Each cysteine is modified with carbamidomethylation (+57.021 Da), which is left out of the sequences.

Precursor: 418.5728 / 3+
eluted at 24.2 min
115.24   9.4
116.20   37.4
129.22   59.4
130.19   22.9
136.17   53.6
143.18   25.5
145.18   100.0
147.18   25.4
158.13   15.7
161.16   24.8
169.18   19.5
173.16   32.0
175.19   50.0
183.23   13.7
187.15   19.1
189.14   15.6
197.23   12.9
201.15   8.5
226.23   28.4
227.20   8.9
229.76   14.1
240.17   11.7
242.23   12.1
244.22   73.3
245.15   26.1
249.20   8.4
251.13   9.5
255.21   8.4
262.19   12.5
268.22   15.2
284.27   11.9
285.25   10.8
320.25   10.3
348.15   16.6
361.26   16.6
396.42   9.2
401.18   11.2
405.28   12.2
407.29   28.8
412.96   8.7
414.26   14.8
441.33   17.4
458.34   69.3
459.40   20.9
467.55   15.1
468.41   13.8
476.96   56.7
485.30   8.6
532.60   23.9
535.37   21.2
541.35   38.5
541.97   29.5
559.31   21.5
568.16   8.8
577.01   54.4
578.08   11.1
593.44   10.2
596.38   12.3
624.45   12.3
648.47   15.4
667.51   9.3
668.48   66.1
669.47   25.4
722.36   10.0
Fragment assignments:
ion	m/z
y1 +R	175.19
y2 +S	262.19
y3 +V	361.26
y4 +P	458.34
y6 +PI	668.48
y8^2 +QR	476.96
y9^2 +E	541.35
y10^2 +A	577.01
b2 +TA	173.16
a2	145.18
y4 iso1	459.40
y6 iso1	669.47
Likeliest peptide: TAEQRPIPVSR
Reliability: confident, 99%
Mods: none
Elemental formula: C53H92N18O17
Precursor error: +6.2 ppm
Backbone bonds with an ion: 8 of 10
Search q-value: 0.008
Protein match: Uncharacterized protein (Tb10.26.0630, Q389K6)
Organism: Trypanosoma brucei
Measured neutral mass: 1252.697 Da
Stretches of unproven order: Q4-R5, P6-I7

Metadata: The sample was obtained from Trypanosoma brucei. Sample details: strain: procyclic form 29-13; material: mitochondrial extract; extract: streptavidin pulldown of biotinylated proteins; genotype: RESC8-TurboID, RESC14 RNAi. Protease used: trypsin. Which instrument and fragmentation? Orbitrap Fusion Lumos and HCD. Fragment masses are of low resolution, good to about 0.5 m/z.